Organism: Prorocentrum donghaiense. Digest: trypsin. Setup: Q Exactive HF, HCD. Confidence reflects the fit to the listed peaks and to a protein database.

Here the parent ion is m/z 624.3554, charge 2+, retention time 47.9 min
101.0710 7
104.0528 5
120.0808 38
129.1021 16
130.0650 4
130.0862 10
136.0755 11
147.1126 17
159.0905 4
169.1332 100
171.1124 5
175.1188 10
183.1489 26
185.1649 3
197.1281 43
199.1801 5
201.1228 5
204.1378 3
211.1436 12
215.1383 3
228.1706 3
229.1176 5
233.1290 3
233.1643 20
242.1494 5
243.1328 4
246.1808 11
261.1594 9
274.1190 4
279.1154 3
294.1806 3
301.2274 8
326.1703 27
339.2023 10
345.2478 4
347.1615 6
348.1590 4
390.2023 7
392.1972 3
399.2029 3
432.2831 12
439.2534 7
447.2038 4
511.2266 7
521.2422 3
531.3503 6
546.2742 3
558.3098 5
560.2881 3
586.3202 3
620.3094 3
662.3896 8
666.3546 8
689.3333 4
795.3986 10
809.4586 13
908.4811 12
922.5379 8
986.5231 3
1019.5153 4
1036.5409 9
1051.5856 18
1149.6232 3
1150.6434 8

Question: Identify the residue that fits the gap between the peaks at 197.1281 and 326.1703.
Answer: The difference is 129.0422, which corresponds to glutamate (E), residue mass 129.0426.

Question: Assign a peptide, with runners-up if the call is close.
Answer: PVELFMVSVVK
Confidence in the match: firm

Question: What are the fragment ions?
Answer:
* 104.0528 = imm M
* 120.0808 = imm F
* 129.1021 = y1-H2O
* 130.0862 = y1-NH3
* 147.1126 = y1
* 169.1332 = a2
* 197.1281 = b2
* 201.1228 = internal-VE-CO
* 215.1383 = internal-EL-CO
* 228.1706 = y2-H2O
* 229.1176 = internal-VE
* 233.1643 = internal-LF-CO
* 243.1328 = internal-EL
* 246.1808 = y2
* 261.1594 = internal-LF
* 279.1154 = internal-FM
* 326.1703 = b3
* 345.2478 = y3
* 390.2023 = internal-ELF
* 392.1972 = internal-LFM
* 432.2831 = y4
* 439.2534 = b4
* 521.2422 = internal-ELFM
* 531.3503 = y5
* 586.3202 = b5
* 662.3896 = y6
* 809.4586 = y7
* 922.5379 = y8
* 1051.5856 = y9
* 1150.6434 = y10